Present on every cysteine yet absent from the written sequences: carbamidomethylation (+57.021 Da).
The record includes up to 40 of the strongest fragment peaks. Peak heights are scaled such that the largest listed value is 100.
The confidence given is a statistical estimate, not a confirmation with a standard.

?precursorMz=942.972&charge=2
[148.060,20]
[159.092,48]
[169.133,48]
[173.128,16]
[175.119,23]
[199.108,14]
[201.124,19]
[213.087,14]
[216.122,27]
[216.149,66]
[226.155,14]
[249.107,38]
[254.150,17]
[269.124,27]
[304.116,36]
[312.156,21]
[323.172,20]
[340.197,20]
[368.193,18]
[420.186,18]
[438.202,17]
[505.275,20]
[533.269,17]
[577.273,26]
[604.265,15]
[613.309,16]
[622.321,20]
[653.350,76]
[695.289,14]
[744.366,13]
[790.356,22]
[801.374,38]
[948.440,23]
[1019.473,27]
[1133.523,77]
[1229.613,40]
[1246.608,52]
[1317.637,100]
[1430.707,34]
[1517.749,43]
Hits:
1. NGPVSIAINAFGMQFYR	99%
Explained intensity: 48%
Backbone bonds with an ion: 11 of 16
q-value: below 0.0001
From protein: Cathepsin F (CTSF, Q0VCU3)
Species: Bos taurus
Precursor neutral mass: 1883.929 Da
Residues the ladder does not order: N1-P3, G12-M13, Q14-Y16
Fragment assignments: 173.13 [int(SI-CO)], 175.12 [y1], 201.12 [int(SI)], 254.15 [int(GPV)], 269.12 [b3], 340.20 [a4], 368.19 [b4], 438.20 [b5-NH3], 613.31 [y4], 622.32 [b7-NH3], 801.37 [y6], 948.44 [y7], 1019.47 [y8], 1133.52 [y9], 1246.61 [y10], 1317.64 [y11], 1430.71 [y12], 1517.75 [y13]

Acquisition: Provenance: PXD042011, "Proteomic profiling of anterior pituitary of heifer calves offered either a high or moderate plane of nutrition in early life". The sample under study is from Bos taurus. Experimental condition: material: anterior pituitary; time: 21 weeks of age. The protease used was trypsin. Acquired on Q Exactive HF with HCD.